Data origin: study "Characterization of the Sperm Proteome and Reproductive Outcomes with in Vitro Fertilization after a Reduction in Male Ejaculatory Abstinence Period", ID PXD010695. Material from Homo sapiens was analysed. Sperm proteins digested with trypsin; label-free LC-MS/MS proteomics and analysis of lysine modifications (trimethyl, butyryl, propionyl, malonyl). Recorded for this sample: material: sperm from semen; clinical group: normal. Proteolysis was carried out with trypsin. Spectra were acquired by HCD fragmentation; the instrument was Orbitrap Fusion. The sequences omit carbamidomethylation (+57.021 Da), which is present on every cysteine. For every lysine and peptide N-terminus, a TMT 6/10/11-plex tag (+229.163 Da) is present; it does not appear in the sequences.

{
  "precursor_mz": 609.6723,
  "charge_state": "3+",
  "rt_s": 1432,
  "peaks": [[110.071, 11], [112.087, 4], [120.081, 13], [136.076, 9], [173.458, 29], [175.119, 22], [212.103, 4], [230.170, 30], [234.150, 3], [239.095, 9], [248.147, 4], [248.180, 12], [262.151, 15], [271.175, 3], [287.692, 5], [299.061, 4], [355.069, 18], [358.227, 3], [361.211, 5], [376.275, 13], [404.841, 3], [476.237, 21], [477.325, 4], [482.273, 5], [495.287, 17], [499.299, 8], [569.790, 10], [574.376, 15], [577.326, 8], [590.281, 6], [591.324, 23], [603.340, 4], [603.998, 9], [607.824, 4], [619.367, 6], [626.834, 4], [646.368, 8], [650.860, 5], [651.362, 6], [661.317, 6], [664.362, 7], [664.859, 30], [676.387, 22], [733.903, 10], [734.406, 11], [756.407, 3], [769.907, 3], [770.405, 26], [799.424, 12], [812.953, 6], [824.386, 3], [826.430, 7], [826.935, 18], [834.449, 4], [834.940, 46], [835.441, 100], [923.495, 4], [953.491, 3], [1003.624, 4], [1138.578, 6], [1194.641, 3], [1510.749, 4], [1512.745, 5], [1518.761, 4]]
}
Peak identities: y1 +R (175.119), y4 +PNL (499.299), y5 +F (646.368), y6 +K (1003.624), y8++ +AY (619.367), y9++ +N (676.387), y10++ +D (733.903), b1 +M (361.211), b2 +D (476.237), b3 +N (590.281), b4 +A (661.317), b5 +Y (824.386), b6++ +K (591.324), b7++ +F (664.859), b9++ +PN (770.405), y2-NH3 (271.175), y4-NH3 (482.273), prec-NH3+++ (603.998), R-NH3 immonium (112.087), F immonium (120.081), Y immonium (136.076), cleaved tag (230.170), y10++ M+1 (734.406)
Proposed peptides:
- MDNAYKFPNLR (prob. 99%)
Precursor mass error: +2.0 ppm
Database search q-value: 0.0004
Protein match: Aldehyde oxidase (AOX1, Q06278)
Neutral mass: 1825.995 Da
Stretches of unproven order: P8-N9